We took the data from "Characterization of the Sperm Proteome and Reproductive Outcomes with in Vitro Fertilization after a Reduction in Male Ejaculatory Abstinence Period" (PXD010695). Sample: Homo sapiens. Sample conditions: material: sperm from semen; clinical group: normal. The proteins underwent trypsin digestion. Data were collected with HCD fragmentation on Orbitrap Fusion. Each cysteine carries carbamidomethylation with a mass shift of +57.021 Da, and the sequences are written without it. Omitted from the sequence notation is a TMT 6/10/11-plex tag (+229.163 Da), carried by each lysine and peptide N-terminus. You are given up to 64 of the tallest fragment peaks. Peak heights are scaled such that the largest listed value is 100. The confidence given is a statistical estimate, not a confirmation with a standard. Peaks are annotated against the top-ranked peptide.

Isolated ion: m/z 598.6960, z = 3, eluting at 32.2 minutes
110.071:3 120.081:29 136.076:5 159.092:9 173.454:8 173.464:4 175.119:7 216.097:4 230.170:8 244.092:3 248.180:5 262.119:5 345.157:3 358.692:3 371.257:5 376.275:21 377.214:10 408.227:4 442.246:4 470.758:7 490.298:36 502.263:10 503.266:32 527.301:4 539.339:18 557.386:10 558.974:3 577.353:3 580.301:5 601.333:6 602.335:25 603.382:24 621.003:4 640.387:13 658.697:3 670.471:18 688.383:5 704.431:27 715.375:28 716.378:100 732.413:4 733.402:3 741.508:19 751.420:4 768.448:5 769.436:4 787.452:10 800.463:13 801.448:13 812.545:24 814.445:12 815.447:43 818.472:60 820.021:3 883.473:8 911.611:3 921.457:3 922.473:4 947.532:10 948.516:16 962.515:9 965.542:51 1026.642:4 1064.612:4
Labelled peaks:
376.275 → y1 +K
539.339 → y2 +Y
640.387 → y3 +T
768.448 → y4 +Q
883.473 → y5 +D
557.386 → b3 +TLL
670.471 → b4 +L
741.508 → b5 +A
812.545 → b6 +A
911.611 → b7 +V
1026.642 → b8 +D
751.420 → y4-NH3
136.076 → imm Y
230.170 → tag ion
Peptide: TLLLAAVDQTYK
Posterior probability: 99%
Mods: only the fixed ones | Calculated mass: 1793.0704 Da | Matched intensity: 19% | Bond coverage: 9 of 11 | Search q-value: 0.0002 | Protein match: Fibrous sheath-interacting protein 2 (FSIP2, Q5CZC0)